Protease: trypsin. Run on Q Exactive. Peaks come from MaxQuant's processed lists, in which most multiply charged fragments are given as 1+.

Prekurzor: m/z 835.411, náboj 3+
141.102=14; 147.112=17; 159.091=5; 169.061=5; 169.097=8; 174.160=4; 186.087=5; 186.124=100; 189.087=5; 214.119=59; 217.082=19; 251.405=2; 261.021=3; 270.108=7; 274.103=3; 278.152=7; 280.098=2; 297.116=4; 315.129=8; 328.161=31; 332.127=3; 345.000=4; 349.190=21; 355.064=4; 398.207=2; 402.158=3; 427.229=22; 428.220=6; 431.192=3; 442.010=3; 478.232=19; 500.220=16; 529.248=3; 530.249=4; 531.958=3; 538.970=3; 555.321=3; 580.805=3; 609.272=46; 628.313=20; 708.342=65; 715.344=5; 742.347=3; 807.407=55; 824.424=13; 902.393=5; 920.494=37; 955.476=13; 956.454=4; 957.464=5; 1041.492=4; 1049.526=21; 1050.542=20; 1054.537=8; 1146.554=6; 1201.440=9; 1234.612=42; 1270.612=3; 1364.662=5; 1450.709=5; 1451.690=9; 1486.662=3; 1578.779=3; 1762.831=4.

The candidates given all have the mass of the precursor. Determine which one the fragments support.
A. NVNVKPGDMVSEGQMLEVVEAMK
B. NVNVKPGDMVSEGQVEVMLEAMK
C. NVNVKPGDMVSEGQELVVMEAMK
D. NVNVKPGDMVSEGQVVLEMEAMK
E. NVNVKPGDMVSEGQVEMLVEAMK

Best fit: C

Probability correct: 99%
Ions assigned:
| m/z | ion |
|---|---|
| 186.124 | a2 |
| 708.342 | y6 |
| 214.119 | b2 |
| 807.407 | y7 |
| 609.272 | y5 |
| 1234.612 | y11 |
| 920.494 | y8 |
| 328.161 | b3 |
| 427.229 | b4 |
| 349.190 | y3 |
| 1049.526 | y9 |
| 478.232 | y4 |
| 217.082 | int. SE |
| 147.112 | y1 |
| 500.220 | int. PGDMV |
| 824.424 | b8 |
| 955.476 | b9 |
| 315.129 | int. EGQ |
| 1054.537 | b10 |
| 270.108 | int. PGD |
| 278.152 | y2 |
| 1450.709 | y13 |
| 189.087 | int. SE-CO |
| 186.087 | int. GQ |
| 297.116 | int. EGQ-H2O |
| 1270.612 | b12 |
| 332.127 | int. MEA |
| 555.321 | b5 |
| 274.103 | int. SEG |
| 431.192 | int. VMEA |